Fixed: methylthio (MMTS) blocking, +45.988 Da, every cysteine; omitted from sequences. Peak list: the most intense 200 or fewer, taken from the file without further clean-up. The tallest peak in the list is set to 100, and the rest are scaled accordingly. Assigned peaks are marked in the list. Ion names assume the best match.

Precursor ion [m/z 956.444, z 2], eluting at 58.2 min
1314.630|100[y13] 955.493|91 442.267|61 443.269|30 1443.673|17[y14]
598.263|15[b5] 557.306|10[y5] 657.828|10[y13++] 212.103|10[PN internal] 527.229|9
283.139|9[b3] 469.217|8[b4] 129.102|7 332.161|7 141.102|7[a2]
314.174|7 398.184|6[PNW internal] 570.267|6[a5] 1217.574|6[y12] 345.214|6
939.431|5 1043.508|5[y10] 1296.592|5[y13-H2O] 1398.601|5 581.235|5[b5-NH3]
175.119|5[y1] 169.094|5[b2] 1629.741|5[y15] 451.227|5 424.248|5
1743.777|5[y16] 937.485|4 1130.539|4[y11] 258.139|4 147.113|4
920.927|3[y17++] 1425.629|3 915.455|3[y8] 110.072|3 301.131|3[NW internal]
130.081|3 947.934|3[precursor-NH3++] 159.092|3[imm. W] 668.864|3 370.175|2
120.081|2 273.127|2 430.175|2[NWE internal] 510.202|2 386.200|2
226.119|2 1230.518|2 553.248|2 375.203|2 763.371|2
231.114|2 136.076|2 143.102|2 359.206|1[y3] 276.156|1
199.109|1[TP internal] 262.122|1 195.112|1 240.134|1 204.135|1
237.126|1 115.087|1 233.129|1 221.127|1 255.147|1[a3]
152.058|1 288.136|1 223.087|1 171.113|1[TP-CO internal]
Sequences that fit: {"APNWEPSSGAEQTPTSPR": "99%"}
Backbone bonds with an ion: 12 of 17 | Protein match: Bridging integrator 2 (BIN2, Q5ZKL7) | Protein's organism: Gallus gallus

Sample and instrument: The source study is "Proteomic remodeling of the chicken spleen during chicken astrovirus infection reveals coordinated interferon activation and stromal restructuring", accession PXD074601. The sample comes from Gallus gallus. Sample conditions: strain: specific-pathogen-free White Leghorn; material: spleen; time: 4 days post-infection. Digested with trypsin. Acquired on Q Exactive.